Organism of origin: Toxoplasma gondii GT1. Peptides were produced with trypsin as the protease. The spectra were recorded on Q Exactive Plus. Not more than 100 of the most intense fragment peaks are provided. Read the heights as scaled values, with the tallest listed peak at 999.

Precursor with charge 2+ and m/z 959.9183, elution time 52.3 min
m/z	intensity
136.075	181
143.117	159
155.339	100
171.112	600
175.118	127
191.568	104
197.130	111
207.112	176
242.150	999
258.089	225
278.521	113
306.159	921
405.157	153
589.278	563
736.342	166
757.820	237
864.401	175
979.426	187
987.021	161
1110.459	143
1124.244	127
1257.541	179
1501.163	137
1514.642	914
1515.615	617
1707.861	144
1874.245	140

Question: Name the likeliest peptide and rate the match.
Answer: AVAYPC[+57.0215]FMDQFPADMR (prob. 0.99)

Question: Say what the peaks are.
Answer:
136.075 Y immonium
143.117 a2
171.112 b2
175.118 y1
242.150 b3
258.089 internal PC[+57.0215]
306.159 y2
405.157 internal PC[+57.0215]F
589.278 y5
736.342 y6
757.820 y12++
864.401 y7
979.426 y8
1110.459 y9
1257.541 y10
1514.642 y12

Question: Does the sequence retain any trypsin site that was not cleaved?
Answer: Count: 0.

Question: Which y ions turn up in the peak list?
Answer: y1, y2, y5, y6, y7, y8, y9, y10 and y12.

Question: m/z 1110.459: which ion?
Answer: The ion y9 gives the peak at m/z 1110.459; it corresponds to the last 9 residues (MDQFPADMR), charge 1+.